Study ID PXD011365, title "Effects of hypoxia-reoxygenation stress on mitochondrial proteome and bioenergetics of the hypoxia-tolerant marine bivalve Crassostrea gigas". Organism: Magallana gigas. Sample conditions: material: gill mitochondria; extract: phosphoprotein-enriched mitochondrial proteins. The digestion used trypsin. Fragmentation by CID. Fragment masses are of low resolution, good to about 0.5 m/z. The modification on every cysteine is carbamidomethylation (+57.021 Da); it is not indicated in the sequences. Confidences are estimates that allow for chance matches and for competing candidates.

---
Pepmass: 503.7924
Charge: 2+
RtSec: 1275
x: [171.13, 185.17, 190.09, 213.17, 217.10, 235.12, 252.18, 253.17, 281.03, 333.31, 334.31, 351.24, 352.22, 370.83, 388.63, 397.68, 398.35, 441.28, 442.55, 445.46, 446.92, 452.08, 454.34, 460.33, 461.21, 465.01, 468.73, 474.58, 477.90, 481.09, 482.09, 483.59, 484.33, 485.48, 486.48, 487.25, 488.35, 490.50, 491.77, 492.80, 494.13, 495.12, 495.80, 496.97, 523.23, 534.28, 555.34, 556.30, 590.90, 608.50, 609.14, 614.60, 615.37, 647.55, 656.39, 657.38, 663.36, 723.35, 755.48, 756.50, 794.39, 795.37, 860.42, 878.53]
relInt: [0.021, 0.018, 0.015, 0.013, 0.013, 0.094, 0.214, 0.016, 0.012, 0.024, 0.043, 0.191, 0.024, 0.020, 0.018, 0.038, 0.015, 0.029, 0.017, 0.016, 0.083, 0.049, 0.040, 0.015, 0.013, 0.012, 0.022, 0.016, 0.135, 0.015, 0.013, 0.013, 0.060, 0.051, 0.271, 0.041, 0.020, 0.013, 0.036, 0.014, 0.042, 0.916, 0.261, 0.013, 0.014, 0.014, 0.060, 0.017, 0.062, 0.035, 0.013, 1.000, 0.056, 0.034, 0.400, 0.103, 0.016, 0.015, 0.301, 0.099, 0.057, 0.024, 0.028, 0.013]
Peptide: NHVTAPVIR [very strong]
Calculated mass: 1005.5720 Da | Cleavages seen: 5 of 8 | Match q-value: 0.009 | Order not fixed by the main ion series: P6-R9
Marked peaks: b2-NH3 at 235.12, b2 at 252.18, b3-H2O at 333.31, b3 at 351.24, b3 13C at 352.22, y8^2 at 446.92, b4 at 452.08, y4 at 484.33, precursor-H2O^2 at 495.12, y5 at 555.34, y5 13C at 556.30, y6 at 656.39, y6 13C at 657.38, y7 at 755.48, y7 13C at 756.50